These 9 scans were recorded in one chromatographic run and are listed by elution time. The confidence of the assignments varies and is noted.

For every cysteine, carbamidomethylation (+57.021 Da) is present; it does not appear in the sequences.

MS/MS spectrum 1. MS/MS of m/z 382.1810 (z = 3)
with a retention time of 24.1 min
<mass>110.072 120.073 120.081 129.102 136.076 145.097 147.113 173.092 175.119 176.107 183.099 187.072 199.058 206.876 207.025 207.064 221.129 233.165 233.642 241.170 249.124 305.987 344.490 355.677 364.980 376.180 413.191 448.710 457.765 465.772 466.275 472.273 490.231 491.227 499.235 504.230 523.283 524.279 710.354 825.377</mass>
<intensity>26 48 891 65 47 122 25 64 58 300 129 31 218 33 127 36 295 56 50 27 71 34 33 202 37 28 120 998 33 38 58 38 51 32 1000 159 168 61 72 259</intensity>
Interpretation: FTADDQ(deam)YKR 99%
Calculated monoisotopic mass: 1143.5197 Da
Protein: NBAS subunit of NRZ tethering complex (NBAS, A2RRP1)
Protein positions: 1660-1668
Matched peaks: 120.081 [Imm-F]; 136.076 [Imm-Y]; 145.097 [internal TA-CO]; 173.092 [internal TA]; 175.119 [y1]; 187.072 [internal AD]; 221.129 [a2]; 233.642 [y3^2]; 249.124 [b2]; 355.677 [y5^2]; 376.180 [prec-H2O^3]; 413.191 [y6^2]; 448.710 [y7^2]; 466.275 [y3]; 490.231 [y8-H2O^2]; 499.235 [y8^2]; 710.354 [y5]; 825.377 [y6]

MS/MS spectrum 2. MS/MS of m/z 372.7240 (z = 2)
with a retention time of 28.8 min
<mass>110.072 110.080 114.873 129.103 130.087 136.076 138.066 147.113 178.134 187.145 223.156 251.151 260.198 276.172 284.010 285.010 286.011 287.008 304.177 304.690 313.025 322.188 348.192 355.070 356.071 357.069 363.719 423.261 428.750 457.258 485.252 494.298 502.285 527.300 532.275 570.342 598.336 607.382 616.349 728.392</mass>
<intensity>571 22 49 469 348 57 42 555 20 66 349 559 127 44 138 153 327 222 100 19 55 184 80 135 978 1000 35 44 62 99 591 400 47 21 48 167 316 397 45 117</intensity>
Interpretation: HLAYLK 80%; alternatively HIAYLK 15%
Matched peaks for the first candidate: 110.072 [Imm-H]; 129.103 [y1-H2O]; 130.087 [y1-NH3]; 136.076 [Imm-Y]; 147.113 [y1]; 223.156 [a2]; 251.151 [b2]; 260.198 [y2]; 304.177 [b3-H2O]; 322.188 [b3]; 348.192 [internal LAY]; 363.719 [prec-H2O^2]; 423.261 [y3]; 457.258 [a4]; 485.252 [b4]; 494.298 [y4]; 570.342 [a5]; 598.336 [b5]; 607.382 [y5]

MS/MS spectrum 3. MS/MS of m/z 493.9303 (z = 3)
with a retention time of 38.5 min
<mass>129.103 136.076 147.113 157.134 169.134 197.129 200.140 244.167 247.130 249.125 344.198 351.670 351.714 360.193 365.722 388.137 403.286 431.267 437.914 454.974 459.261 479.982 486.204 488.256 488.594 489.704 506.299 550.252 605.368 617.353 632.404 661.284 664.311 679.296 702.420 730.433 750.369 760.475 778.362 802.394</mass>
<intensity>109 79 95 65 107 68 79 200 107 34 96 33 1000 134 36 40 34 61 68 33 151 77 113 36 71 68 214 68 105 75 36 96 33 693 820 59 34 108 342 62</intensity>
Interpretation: KYQ(deam)EEVPVYVPK 99%
Calculated monoisotopic mass: 1478.7657 Da
Protein: Centromere/kinetochore protein zw10 homolog (ZW10, O43264)
Protein positions: 708-719
Matched peaks: 129.103 [y1-H2O]; 136.076 [Imm-Y]; 147.113 [y1]; 169.134 [internal VP-CO]; 197.129 [internal VP]; 244.167 [y2]; 351.714 [y6^2]; 360.193 [internal PVY]; 388.137 [internal Q(deam)EE]; 459.261 [internal VPVY]; 488.256 [prec-NH3^3]; 506.299 [y4]; 550.252 [b4]; 605.368 [y5]; 661.284 [b5-H2O]; 679.296 [b5]; 702.420 [y6]; 750.369 [a6]; 778.362 [b6]

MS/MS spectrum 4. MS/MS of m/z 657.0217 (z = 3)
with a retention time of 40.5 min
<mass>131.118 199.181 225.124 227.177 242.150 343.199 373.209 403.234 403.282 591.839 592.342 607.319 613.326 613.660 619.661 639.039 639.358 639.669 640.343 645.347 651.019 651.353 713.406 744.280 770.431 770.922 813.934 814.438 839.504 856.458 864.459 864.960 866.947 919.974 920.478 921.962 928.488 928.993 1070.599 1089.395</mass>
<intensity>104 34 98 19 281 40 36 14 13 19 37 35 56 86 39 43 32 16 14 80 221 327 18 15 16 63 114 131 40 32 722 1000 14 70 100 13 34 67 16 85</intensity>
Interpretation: LQTSDELLTEPKQLPEK 90%
Calculated monoisotopic mass: 1968.0415 Da
Protein: RAD50-interacting protein 1 (RINT1, Q6NUQ1)
Protein positions: 277-293
Matched peaks: 199.181 [internal LL-CO]; 225.124 [b2-NH3]; 227.177 [internal LL]; 242.150 [b2]; 343.199 [b3]; 373.209 [y3]; 591.839 [y10^2]; 651.019 [prec-H2O^3]; 651.353 [prec-NH3^3]; 813.934 [y14^2]; 814.438 [y14^2 iso1]; 839.504 [y7]; 864.459 [y15^2]; 864.960 [y15^2 iso1]; 919.974 [y16-NH3^2]; 920.478 [y16-NH3^2 iso1]; 928.488 [y16^2]; 928.993 [y16^2 iso1]

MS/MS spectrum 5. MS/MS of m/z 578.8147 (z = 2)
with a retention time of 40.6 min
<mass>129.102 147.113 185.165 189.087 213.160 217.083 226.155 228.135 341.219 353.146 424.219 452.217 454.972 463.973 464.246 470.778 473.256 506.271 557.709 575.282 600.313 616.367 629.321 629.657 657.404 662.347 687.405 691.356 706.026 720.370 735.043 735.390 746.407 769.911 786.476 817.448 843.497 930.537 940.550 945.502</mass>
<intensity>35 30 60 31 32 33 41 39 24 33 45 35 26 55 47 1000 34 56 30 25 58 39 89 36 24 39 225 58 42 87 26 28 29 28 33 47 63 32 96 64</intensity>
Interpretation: Q(deam)SPGVANELLK 99%
Calculated monoisotopic mass: 1155.6136 Da
Protein: NBAS subunit of NRZ tethering complex (NBAS, A2RRP1)
Protein positions: 945-955
Matched peaks: 129.102 [y1-H2O]; 147.113 [y1]; 189.087 [a2]; 217.083 [b2]; 228.135 [internal GVA]; 353.146 [b4-H2O]; 452.217 [b5-H2O]; 470.778 [y9^2]; 616.367 [y5]; 687.405 [y6]; 786.476 [y7]; 843.497 [y8]; 940.550 [y9]

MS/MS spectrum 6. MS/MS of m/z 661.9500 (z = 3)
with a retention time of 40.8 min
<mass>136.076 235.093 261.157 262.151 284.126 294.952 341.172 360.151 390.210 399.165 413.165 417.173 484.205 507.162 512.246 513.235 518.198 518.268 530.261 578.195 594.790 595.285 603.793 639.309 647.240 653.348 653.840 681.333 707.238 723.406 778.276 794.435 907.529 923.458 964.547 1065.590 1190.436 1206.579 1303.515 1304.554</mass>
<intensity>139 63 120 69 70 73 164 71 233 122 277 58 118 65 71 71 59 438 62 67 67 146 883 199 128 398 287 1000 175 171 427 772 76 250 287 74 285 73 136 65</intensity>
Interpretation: MMEDAEAPGEQ(deam)LYQQSR 90%
Calculated monoisotopic mass: 1982.8350 Da
Protein: UPF0449 protein C19orf25 (C19orf25, Q9UFG5)
Protein positions: 51-67
Matched peaks: 136.076 [Imm-Y]; 235.093 [a2]; 262.151 [y2]; 284.126 [internal PGE]; 341.172 [y5^2]; 390.210 [y3]; 413.165 [internal PGEQ(deam)]; 507.162 [b4]; 518.268 [y4]; 578.195 [b5]; 594.790 [y10-H2O^2]; 603.793 [y10^2]; 639.309 [y11^2]; 681.333 [y5]; 707.238 [b6]; 778.276 [b7]; 923.458 [y7]; 1190.436 [b11]; 1206.579 [y10]; 1303.515 [b12]

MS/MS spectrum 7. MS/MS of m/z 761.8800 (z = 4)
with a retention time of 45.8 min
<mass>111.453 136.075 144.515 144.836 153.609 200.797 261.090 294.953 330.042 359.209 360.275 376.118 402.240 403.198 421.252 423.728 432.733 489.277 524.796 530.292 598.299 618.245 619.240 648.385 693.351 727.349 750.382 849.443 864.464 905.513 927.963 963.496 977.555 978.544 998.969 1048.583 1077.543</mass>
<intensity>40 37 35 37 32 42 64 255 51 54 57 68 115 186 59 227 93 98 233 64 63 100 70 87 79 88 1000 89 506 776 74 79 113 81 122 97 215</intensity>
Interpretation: HGIILNSEIATN(deam)GETSDTLNNVGYQGPTK 45%; alternatively HGIILNSEIATNGETSDTLNNVGYQGPTK via the M+1 peak 45%
Protein: Leucine-rich repeat flightless-interacting protein 1 (LRRFIP1, Q32MZ4)
Protein positions: 251-279
Matched peaks for the first candidate: 136.075 [Imm-Y]; 359.209 [b7-H2O^2]; 402.240 [y4]; 421.252 [b4]; 423.728 [b8-H2O^2]; 432.733 [b8^2]; 489.277 [b9^2]; 524.796 [b10^2]; 530.292 [y5]; 648.385 [b6]; 693.351 [y6]; 750.382 [y7]; 849.443 [y8]; 864.464 [b8]; 927.963 [b18^2]; 963.496 [y9]; 977.555 [b9]; 998.969 [y19^2]; 1048.583 [b10]; 1077.543 [y10]

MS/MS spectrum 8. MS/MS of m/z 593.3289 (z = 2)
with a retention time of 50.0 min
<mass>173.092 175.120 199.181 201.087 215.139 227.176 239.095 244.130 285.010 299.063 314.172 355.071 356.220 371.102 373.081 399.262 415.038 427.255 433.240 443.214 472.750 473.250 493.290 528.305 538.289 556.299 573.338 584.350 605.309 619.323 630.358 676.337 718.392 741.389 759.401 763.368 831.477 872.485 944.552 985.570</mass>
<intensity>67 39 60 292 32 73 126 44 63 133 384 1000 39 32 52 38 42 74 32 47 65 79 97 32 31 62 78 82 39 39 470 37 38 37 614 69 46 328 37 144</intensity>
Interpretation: AELLQ(deam)GGDLLR 99%
Calculated monoisotopic mass: 1184.6401 Da
Protein: Vesicle transport protein SEC20 (BNIP1, Q12981)
Protein positions: 112-122
Matched peaks: 173.092 [a2]; 175.120 [y1]; 199.181 [internal LL-CO]; 201.087 [b2]; 227.176 [internal LL]; 314.172 [b3]; 356.220 [internal ELL]; 399.262 [a4]; 427.255 [b4]; 493.290 [y9^2]; 528.305 [a5]; 538.289 [b5-H2O]; 556.299 [b5]; 573.338 [y5]; 630.358 [y6]; 741.389 [y7-H2O]; 759.401 [y7]; 872.485 [y8]; 985.570 [y9]

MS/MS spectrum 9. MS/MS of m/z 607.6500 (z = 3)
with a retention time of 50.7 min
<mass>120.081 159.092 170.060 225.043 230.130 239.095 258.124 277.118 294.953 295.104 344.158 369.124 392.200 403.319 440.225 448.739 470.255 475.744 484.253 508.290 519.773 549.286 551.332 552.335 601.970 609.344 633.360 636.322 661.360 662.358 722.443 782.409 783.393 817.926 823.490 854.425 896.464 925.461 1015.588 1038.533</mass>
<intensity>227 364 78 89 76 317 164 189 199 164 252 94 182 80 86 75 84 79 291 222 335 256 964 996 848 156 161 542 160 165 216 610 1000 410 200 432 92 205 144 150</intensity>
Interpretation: WADGKGPLAAAFSSSEVK 90%
Calculated monoisotopic mass: 1819.9105 Da
Protein: Centromere/kinetochore protein zw10 homolog (ZW10, O43264)
Protein positions: 741-758
Matched peaks: 120.081 [Imm-F]; 159.092 [Imm-W]; 230.130 [a2]; 258.124 [b2]; 392.200 [y7^2]; 440.225 [b9-NH3^2]; 448.739 [b9^2]; 475.744 [b10-NH3^2]; 484.253 [b10^2]; 519.773 [b11^2]; 549.286 [y5]; 601.970 [prec-NH3^3]; 636.322 [y6]; 782.409 [y16^2]; 783.393 [y7]; 817.926 [y17^2]; 854.425 [y8]; 896.464 [b9]; 925.461 [y9]; 1038.533 [b11]

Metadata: Sample species: Homo sapiens. Cleavage enzyme: trypsin. Fragmentation by HCD.